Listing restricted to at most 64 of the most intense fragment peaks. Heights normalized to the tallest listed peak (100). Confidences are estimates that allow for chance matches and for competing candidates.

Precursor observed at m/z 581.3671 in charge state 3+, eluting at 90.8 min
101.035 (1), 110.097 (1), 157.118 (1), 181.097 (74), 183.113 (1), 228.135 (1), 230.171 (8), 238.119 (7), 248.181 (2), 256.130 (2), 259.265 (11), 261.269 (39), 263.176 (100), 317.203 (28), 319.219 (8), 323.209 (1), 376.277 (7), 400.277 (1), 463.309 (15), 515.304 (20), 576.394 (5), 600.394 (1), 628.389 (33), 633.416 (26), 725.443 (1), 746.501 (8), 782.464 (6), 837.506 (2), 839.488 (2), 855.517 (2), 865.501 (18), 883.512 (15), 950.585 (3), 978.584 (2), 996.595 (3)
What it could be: {"[+229.1629]-AVDIPGTILGLSK[+229.1629]": "high"}
PTMs: a TMT 6/10/11-plex tag on the N-terminus and a TMT 6/10/11-plex tag on K13 | Monoisotopic mass: 1741.0755 Da | Precursor error: +2.3 ppm | Matched intensity: 40% | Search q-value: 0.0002 | Protein: Organic hydroperoxide resistance transcriptional regulator (ohrR, O34777) | Protein positions: 111-123 | Protein's organism: Bacillus subtilis | Order not fixed by the main ion series: A1-V2
Assigned peaks: 376.28 -> y1, 463.31 -> y2, 576.39 -> y3, 633.42 -> y4, 746.50 -> y5, 400.28 -> b2, 515.30 -> b3, 628.39 -> b4, 725.44 -> b5, 782.46 -> b6, 883.51 -> b7, 996.60 -> b8, 865.50 -> b7-H2O, 978.58 -> b8-H2O, 600.39 -> a4, 855.52 -> a7, 238.12 -> internal PGT-H2O, 256.13 -> internal PGT, 230.17 -> intact tag

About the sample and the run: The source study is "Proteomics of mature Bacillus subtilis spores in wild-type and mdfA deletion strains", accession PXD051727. The biological source of the sample is Bacillus subtilis PY79. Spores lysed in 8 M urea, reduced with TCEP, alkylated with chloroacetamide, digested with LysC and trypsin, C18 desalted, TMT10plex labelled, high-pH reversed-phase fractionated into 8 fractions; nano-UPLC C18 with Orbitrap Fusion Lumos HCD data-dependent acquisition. Experimental condition: strain: PY79; material: mature spores; extract: high pH reversed-phase peptide fraction; fraction: 7. The protein sample was treated with trypsin for digestion.